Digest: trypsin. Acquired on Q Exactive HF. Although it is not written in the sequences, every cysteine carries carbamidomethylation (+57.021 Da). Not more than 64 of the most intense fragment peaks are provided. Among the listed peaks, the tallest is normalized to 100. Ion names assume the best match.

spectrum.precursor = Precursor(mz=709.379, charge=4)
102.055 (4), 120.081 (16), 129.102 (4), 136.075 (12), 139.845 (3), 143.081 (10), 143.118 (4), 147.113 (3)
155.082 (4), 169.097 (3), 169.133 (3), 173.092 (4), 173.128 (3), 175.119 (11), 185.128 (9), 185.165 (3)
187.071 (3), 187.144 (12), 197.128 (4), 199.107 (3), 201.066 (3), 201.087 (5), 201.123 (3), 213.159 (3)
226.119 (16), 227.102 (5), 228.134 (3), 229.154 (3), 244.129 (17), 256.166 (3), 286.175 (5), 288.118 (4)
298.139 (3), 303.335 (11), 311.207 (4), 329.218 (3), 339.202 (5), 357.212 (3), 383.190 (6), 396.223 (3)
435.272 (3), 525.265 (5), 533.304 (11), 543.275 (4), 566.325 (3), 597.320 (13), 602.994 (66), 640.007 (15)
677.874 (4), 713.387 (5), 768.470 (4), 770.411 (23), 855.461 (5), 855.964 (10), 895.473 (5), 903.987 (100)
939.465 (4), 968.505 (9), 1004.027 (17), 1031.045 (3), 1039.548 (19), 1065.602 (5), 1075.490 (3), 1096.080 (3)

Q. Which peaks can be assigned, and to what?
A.
y1 175.119
y13^2+ 677.874
y14^2+ 713.387
y15^2+ 770.411
y17^2+ 855.461
y18^2+ 903.987
y18^3+ 602.994
y19^2+ 968.505
y20^2+ 1004.027
y21^2+ 1039.548
y22^2+ 1096.080
b2 143.081
b3 244.129
b4 357.212
b6 543.275
y18-17^2+ 895.473
b3-18 226.119
b4-18 339.202
b5-18 396.223
b6-18 525.265
a4 329.218
int PG 155.082
int PV-28 169.133
int AT 173.092
int LA 185.128
int VI-28 185.165
int GE 187.071
int PV 197.128
int EP-28 199.107
int AE 201.087
int VI 213.159
int EP 227.102
int IN 228.134
int LAA 256.166
int ATL 286.175
int GET 288.118
int AEP 298.139
imm(E) 102.055
imm(F) 120.081
y17^2+ isotope 855.964

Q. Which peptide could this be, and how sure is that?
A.
1. AATLGETLAAEPGINASHFGAGASRPVIR (99%)

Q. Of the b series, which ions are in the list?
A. b2, b3, b4 and b6.

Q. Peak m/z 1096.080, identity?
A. For m/z 1096.080, the assignment is y22^2+: the last 22 residues (LAAEPGINASHFGAGASRPVIR), charge 2+.

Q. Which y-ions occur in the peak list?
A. y1, y13, y14, y15, y17, y18, y19, y20, y21 and y22.